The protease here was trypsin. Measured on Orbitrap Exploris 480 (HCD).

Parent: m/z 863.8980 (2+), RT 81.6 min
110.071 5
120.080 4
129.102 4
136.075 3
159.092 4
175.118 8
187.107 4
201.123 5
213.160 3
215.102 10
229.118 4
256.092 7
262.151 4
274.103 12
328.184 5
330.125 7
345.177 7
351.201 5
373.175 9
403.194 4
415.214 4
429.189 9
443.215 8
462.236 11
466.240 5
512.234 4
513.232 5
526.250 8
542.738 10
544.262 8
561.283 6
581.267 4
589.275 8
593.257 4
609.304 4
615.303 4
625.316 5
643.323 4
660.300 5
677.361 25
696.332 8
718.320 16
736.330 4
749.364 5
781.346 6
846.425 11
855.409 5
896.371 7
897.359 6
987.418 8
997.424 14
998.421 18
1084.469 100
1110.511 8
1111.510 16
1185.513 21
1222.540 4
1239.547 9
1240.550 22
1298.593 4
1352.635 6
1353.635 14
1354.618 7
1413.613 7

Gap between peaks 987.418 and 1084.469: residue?
The step is 97.051; proline (P) has residue mass 97.053 and matches it.

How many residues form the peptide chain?
A total of 15 residues.

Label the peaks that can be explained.
mz,ion
175.118,y1 +R
466.240,y3 +QY
581.267,y4 +D
987.418,y8
1084.469,y9 +P
542.738,y9^2
1185.513,y10 +T
593.257,y10^2
1298.593,y11 +L
1413.613,y12 +D
215.102,b2 +VD
643.323,b6
625.316,b6-H2O
187.107,a2
328.184,int(VDL)
443.215,int(DVDL)
120.080,imm. F
136.075,imm. Y

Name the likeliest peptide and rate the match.
#1 VDVDLTPGSFDDQYR - 99%

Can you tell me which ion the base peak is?
The peak at m/z 1084.469 is assigned to y9, which represents the last 9 residues (PGSFDDQYR), charge 1+.

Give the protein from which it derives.
NAD(P)(+)--arginine ADP-ribosyltransferase (Art4, F1MA10), residues 38 to 52.

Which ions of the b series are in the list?
b2 and b6.

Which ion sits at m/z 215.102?
m/z 215.102 is identified as b2, representing the first 2 residues (VD), charge 1+.